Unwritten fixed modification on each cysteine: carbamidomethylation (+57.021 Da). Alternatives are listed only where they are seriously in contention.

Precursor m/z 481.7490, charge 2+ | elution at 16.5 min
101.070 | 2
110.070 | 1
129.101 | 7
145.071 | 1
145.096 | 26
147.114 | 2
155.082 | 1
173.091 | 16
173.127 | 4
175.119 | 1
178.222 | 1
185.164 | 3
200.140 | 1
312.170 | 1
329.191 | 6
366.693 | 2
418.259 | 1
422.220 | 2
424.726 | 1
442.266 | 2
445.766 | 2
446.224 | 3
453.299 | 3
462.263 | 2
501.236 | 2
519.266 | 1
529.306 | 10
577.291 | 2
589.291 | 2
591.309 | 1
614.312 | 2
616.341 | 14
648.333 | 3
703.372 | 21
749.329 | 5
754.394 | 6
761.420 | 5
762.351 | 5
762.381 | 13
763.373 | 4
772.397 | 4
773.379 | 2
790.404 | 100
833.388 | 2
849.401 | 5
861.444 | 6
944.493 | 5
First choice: TASSSSIGPR
Reliability: 99%
Monoisotopic mass: 961.4829 Da
Error: +0.6 ppm
Matched intensity: 67%
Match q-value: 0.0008
From protein: Dynactin subunit 1 (DCTN1-p150, P13496)
Protein positions: 133-142
Protein's organism: Drosophila melanogaster
Precursor neutral mass: 961.483 Da
Residues whose order the peaks leave open: S6-I7, G8-P9
Identified fragments:
mz,ion
790.404,y8
145.096,a2
703.372,y7
173.091,b2
616.341,y6
529.306,y5
329.191,y3
861.444,y9
772.397,y8-H2O
773.379,y8-NH3
422.220,y9-H2O^2
155.082,b2-H2O
312.170,y3-NH3
175.119,y1

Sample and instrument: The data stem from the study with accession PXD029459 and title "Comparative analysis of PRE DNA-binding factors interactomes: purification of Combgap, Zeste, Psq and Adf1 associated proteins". Sample species: Drosophila melanogaster. Recorded for this sample: strain: S2 cells; material: nuclear extract; extract: immunoprecipitation eluate. Proteins were cut into peptides with trypsin. The experiment used Orbitrap Fusion Lumos as its mass spectrometer.